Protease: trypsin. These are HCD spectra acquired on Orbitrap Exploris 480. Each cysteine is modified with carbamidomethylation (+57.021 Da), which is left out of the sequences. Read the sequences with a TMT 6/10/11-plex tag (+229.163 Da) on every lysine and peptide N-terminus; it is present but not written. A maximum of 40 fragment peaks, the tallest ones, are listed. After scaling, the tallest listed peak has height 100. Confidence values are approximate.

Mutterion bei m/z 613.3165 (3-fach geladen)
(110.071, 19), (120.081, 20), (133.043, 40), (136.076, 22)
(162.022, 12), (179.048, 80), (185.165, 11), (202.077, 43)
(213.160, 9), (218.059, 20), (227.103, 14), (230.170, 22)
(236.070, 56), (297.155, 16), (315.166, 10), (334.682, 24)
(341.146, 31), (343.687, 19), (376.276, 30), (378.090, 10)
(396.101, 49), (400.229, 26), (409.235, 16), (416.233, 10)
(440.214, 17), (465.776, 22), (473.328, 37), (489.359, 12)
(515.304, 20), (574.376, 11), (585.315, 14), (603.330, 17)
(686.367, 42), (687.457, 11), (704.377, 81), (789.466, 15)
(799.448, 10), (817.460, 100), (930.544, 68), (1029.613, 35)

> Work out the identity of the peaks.
179.048: y1 | 236.070: y2 | 396.101: y3 | 603.330: b4 | 704.377: b5 | 817.460: b6 | 930.544: b7 | 1029.613: b8 | 218.059: y2-H2O | 378.090: y3-H2O | 585.315: b4-H2O | 686.367: b5-H2O | 799.448: b6-H2O | 789.466: a6 | 185.165: int LV-CO | 213.160: int LV | 297.155: int INS-H2O | 315.166: int INS | 133.043: immonium C(cam) | 230.170: tag ion

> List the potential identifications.
QSGTTLLVINSVCGC
Estimated probability: 0.99
Not ruled out: n/a

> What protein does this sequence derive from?
BrxA/BrxB family bacilliredoxin (EG352_14525, A0A1Z3W628, Chryseobacterium indologenes), residues 34 to 48; the same sequence is also encoded elsewhere (other genes: 3).